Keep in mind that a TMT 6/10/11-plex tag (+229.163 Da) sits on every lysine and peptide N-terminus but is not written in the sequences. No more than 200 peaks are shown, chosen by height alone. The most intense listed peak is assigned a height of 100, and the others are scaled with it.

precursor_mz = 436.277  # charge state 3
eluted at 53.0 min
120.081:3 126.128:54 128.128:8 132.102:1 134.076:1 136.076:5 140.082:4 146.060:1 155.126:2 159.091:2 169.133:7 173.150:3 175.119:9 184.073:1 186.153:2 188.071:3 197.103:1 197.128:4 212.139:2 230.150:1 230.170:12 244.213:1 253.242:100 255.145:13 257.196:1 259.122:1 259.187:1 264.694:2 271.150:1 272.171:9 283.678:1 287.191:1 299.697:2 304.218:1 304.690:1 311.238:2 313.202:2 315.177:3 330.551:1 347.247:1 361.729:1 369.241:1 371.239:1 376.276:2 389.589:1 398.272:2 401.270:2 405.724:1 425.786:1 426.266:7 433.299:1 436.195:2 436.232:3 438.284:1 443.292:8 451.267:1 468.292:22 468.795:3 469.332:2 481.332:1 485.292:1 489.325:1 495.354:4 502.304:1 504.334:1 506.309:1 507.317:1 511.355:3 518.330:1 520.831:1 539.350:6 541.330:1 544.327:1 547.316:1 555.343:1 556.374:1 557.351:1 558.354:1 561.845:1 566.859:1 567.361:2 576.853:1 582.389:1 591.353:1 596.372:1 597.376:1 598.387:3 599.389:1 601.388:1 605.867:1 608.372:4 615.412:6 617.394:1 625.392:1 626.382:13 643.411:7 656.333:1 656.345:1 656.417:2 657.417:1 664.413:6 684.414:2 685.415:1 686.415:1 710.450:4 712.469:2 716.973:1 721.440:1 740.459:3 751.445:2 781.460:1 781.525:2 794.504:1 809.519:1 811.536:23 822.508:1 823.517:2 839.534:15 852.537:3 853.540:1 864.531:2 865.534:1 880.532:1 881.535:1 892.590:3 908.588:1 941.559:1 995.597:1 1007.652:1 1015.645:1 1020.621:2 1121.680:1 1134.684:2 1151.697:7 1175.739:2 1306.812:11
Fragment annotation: [(175.119, "y1"), (272.171, "y2"), (371.239, "y3"), (468.292, "y4"), (567.361, "y5"), (664.413, "y6"), (751.445, "y7"), (864.531, "y8"), (1020.621, "y9"), (287.191, "b1"), (443.292, "b2"), (556.374, "b3"), (643.411, "b4"), (740.459, "b5"), (839.534, "b6"), (518.330, "b8++"), (566.859, "b9++"), (255.145, "y2-NH3"), (451.267, "y4-NH3"), (502.304, "y9-NH3++"), (426.266, "b2-NH3"), (539.350, "b3-NH3"), (625.392, "b4-H2O"), (626.382, "b4-NH3"), (313.202, "b4-H2O++"), (361.729, "b5-H2O++"), (822.508, "b6-NH3"), (615.412, "a4"), (712.469, "a5"), (811.536, "a6"), (1306.812, "precursor"), (230.170, "intact tag"), (126.128, "reporter ion"), (128.128, "reporter ion"), (865.534, "y8 iso1")]
Top hit: GRLSPVPVPR
P(correct): 0.99
Mods: only the fixed ones; Calculated monoisotopic mass: 1305.8084 Da; Explained intensity: 50%; Bonds covered: 9 of 9; Measured neutral mass: 1305.809 Da; Order not fixed by the main ion series: none

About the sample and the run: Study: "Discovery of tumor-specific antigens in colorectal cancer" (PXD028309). The origin of the sample is Homo sapiens. Sample details: material: colon tissue (tumor and matched normal adjacent tissue); clinical group: colorectal cancer patient; extract: MHC class I immunoprecipitation (W6/32); tmt channels: normal adjacent tissue (126) and tumor (127N). Digestion was done with trypsin. MS instrument: Orbitrap Exploris 480.